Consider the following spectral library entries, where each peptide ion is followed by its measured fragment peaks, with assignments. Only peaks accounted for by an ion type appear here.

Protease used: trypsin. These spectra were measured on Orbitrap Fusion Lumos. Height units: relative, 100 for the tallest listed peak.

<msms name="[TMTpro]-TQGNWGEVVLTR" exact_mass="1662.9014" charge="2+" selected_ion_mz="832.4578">
<mass>305.214 389.250 406.261 488.317 587.384 705.382 823.454 823.943 891.461 1077.527 1130.588 1176.601 1258.655 1275.669</mass>
<rel>86 33 89 34 76 59 34 93 33 56 100 42 63 37</rel>
<ion>"intact tag" "y_3" "b_1" "y_4" "y_5" "b_4" "precursor-H2O^2" "precursor-NH3^2" "b_5" "b_7" "y_10" "b_8" "y_11" "b_9"</ion>
</msms>
Match confidence: 0.99

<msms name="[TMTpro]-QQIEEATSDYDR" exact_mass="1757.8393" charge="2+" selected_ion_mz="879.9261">
<mass>175.119 273.118 305.214 405.278 433.272 436.182 453.208 533.335 561.331 568.237 646.421 655.266 674.415 756.314 803.457 827.351 870.919 932.498 956.394 1003.535 1085.434 1104.586 1198.519 1306.642 1308.570 1309.557 1326.578</mass>
<rel>52 6 10 11 42 7 100 6 35 6 6 8 26 10 25 32 21 23 25 15 24 7 21 25 6 12 27</rel>
<ion>"y_1" "y_2-NH3" "intact tag" "a_1" "b_1" "y_3-NH3" "y_3" "a_2" "b_2" "y_4" "a_3" "y_5" "b_3" "y_6" "b_4" "y_7" "precursor-H2O^2" "b_5" "y_8" "b_6" "y_9" "b_7" "y_10" "b_9" "y_11-H2O" "y_11-NH3" "y_11"</ion>
</msms>
Match confidence: 0.99

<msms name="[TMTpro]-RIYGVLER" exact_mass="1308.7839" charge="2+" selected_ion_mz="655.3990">
<mass>175.119 400.218 461.316 503.822 557.373 568.343 573.334 646.394 646.885 736.398 777.457 849.481 865.556 876.526 893.548 989.605 1006.635</mass>
<rel>23 2 4 3 2 7 2 5 100 3 4 8 3 5 2 2 3</rel>
<ion>"y_1" "y_3-NH3" "b_1" "b_6^2" "b_2-NH3" "b_7^2" "y_5" "precursor-H2O^2" "precursor-NH3^2" "y_6" "b_4-NH3" "y_7" "a_5" "b_5-NH3" "b_5" "b_6-NH3" "b_6"</ion>
</msms>
Match confidence: 0.99

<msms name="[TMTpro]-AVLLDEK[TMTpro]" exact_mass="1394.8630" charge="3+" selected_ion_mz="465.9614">
<mass>201.123 217.082 229.118 245.076 281.679 305.214 342.202 348.257 376.251 447.325 451.320 475.319 560.409 562.352 580.362 588.403 677.378 695.388 701.486 790.460 808.473 816.513</mass>
<rel>2 7 6 4 7 8 2 4 37 9 45 100 6 7 21 82 6 33 5 2 5 6</rel>
<ion>"internal-LD-CO" "internal-DE-CO" "internal-LD" "internal-DE" "y_2-H2O^2" "intact tag" "internal-LLD" "a_1" "b_1" "a_2" "y_1" "b_2" "a_3" "y_2-H2O" "y_2" "b_3" "y_3-H2O" "y_3" "b_4" "y_4-H2O" "y_4" "b_5"</ion>
</msms>
Match confidence: 0.99

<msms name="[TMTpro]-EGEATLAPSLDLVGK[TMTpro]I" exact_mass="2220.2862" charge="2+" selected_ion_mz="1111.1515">
<mass>434.259 620.322 621.425 691.359 720.496 792.403 833.580 887.477 905.495 976.528 1045.611 1061.682 1245.773 1316.818 1600.887</mass>
<rel>32 25 86 30 27 34 44 21 76 100 16 15 76 20 18</rel>
<ion>"b_1" "b_3" "y_3" "b_4" "y_4" "b_5" "y_5" "b_6-H2O" "b_6" "b_7" "b_15^2" "y_7" "y_9" "y_10" "b_13"</ion>
</msms>
Match confidence: 0.99